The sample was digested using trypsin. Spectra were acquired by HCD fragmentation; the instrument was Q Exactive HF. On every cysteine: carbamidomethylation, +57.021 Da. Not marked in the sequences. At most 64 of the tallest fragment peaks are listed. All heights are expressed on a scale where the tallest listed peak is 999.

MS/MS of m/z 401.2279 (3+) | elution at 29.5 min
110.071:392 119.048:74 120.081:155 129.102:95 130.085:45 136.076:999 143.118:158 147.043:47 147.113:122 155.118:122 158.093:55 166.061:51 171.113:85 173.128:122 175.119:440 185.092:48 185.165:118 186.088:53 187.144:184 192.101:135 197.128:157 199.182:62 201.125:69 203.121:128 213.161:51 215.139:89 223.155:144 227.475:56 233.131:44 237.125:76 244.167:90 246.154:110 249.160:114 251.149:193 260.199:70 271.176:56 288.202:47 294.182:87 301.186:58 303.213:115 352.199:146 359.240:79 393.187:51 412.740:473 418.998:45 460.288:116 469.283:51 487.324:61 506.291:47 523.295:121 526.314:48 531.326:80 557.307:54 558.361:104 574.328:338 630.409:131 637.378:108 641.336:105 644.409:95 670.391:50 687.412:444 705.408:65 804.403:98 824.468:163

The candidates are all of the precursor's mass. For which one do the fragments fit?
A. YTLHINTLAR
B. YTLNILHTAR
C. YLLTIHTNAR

The peptide is YTLHINTLAR (A).

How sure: 99%
What each peak is: imm H at 110.071 | imm Y at 136.076 | y1-NH3 at 158.093 | y1 at 175.119 | internal TL-CO at 187.144 | internal TL-H2O at 197.128 | internal TL at 215.139 | internal LH-CO at 223.155 | a2 at 237.125 | y2 at 246.154 | internal LH at 251.149 | internal TLH at 352.199 | y3 at 359.240 | y7++ at 412.740 | y4 at 460.288 | y8++ at 469.283 | y5-NH3 at 557.307 | y5 at 574.328 | y6-NH3 at 670.391 | y6 at 687.412 | y7 at 824.468